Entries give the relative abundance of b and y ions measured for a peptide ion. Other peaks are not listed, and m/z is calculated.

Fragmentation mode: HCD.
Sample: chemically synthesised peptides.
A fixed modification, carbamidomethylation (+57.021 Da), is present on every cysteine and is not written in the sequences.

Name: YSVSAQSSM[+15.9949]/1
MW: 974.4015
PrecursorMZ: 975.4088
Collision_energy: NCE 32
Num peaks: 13
166.05 74 y1
251.10 38 b2
253.09 100 y2
340.12 74 y3
350.17 13 b3
437.20 31 b4
468.18 46 y4
508.24 15 b5
539.21 19 y5
626.24 12 y6
636.30 12 b6
723.33 7 b7
725.31 5 y7

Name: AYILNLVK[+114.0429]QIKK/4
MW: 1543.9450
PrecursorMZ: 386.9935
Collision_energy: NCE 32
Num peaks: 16
147.11 52 y1
235.11 92 b2
275.21 43 y2
348.19 51 b3
379.75 44 y5++
388.29 18 y3
429.28 54 y6++
461.28 13 b4
485.82 39 y7++
516.35 37 y4
542.85 16 y8++
599.39 27 y9++
758.49 100 y5
857.56 74 y6
970.64 23 y7
1084.68 9 y8

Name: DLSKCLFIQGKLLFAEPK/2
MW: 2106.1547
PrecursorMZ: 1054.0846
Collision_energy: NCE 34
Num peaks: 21
147.11 17 y1
229.12 20 b2
244.17 100 y2
316.15 7 b3
373.21 4 y3
444.25 19 y4
591.31 19 y5
604.28 27 b5
704.40 15 y6
717.36 17 b6
817.48 7 y7
832.47 8 y14++
864.43 16 b7
896.51 7 y15++
940.03 8 y16++
977.51 13 b8
1002.60 24 y9
1105.57 6 b9
1130.66 17 y10
1243.74 13 y11
1390.81 14 y12

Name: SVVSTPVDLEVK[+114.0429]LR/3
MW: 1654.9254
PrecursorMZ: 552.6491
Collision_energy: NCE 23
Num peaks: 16
175.12 6 y1
187.11 47 b2
286.18 12 b3
288.20 4 y2
373.21 2 b4
436.27 4 y6++
530.34 10 y3
591.85 66 y9++
642.37 28 y10++
685.89 35 y11++
735.42 100 y12++
758.45 10 y5
785.40 3 b8
871.54 6 y6
986.56 9 y7
1182.68 10 y9

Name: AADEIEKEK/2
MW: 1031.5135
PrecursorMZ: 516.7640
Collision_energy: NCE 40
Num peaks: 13
143.08 100 b2
147.11 53 y1
258.11 43 b3
276.16 33 y2
387.15 13 b4
404.25 50 y3
445.73 20 y7++
481.25 8 y8++
533.29 70 y4
646.38 72 y5
775.42 42 y6
890.45 67 y7
961.48 20 y8

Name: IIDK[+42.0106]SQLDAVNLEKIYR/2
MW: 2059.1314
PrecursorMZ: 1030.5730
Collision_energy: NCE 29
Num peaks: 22
175.12 38 y1
227.18 43 b2
338.18 65 y2
342.20 21 b3
451.27 49 y3
512.31 43 b4
579.36 55 y4
599.34 35 b5
708.40 37 y5
727.40 50 b6
821.49 23 y6
840.48 17 b7
859.98 12 y14++
917.49 20 y15++
935.53 73 y7
955.51 19 b8
1034.60 42 y8
1105.64 79 y9
1220.66 100 y10
1333.75 47 y11
1461.81 23 y12
1548.84 24 y13

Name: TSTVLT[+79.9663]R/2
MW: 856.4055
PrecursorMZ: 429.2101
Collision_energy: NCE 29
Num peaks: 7
175.12 100 y1
189.09 89 b2
389.20 11 b4
469.22 26 y3
568.29 53 y4
669.33 94 y5
756.37 31 y6

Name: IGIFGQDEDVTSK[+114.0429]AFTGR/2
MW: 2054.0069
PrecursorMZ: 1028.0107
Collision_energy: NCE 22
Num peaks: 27
175.12 7 y1
232.14 11 y2
284.20 11 b3
333.19 17 y3
480.26 21 y4
551.29 30 y5
616.35 11 b6
731.37 13 b7
793.43 14 y6
812.88 31 y14++
860.41 7 b8
880.46 29 y7
886.42 100 y15++
942.96 34 y16++
971.47 35 y17++
975.44 17 b9
981.51 52 y8
1074.51 19 b10
1080.58 18 y9
1175.56 7 b11
1195.61 16 y10
1324.65 17 y11
1439.68 33 y12
1504.73 9 b13
1575.76 9 b14
1624.76 17 y14
1722.83 6 b15

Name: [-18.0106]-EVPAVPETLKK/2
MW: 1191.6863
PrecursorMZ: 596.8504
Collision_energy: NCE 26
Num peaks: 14
147.11 3 y1
275.21 2 y2
308.16 13 b3
358.22 1 y6++
379.20 45 b4
407.76 2 y7++
478.27 17 b5
489.34 2 y4
491.80 100 y9++
618.38 1 y5
715.43 91 y6
814.50 5 y7
885.54 4 y8
982.59 2 y9